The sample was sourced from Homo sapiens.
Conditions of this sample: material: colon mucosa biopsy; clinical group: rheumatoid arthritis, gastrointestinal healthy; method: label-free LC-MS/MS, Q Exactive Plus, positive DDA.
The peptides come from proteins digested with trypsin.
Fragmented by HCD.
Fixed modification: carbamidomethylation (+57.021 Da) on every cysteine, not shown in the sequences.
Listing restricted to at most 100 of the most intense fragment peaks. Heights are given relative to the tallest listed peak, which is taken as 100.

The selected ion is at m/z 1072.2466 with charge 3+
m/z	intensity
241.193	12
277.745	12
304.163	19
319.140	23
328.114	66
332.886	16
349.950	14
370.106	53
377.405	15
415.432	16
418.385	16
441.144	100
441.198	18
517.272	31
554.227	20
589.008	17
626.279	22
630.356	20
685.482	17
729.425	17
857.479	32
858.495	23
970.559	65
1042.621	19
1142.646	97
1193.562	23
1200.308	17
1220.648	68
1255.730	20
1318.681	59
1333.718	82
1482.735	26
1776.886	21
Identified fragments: 304.163 y(2)+; 328.114 PDD internal; 441.198 LPDD internal; 517.272 y(4)+; 626.279 PDDLGQ internal; 630.356 y(5)+; 729.425 y(6)+; 857.479 y(7)+; 970.559 y(8)+; 1142.646 y(10)+; 1220.648 b(11)+; 1255.730 y(11)+; 1318.681 y(24)++; 1333.718 b(12)+
Candidates:
1. VLDLHDNQLTALPDDLGQLTALQVLNVER with an M+1 precursor: 0.90
Monoisotopic mass: 3212.7041 Da; Bond coverage: 11 of 28; Protein match: E3 ubiquitin-protein ligase LRSAM1 (LRSAM1, Q6UWE0); Protein positions: 85-113; Organism: Homo sapiens; Measured neutral mass: 3213.718 Da (M+1 peak)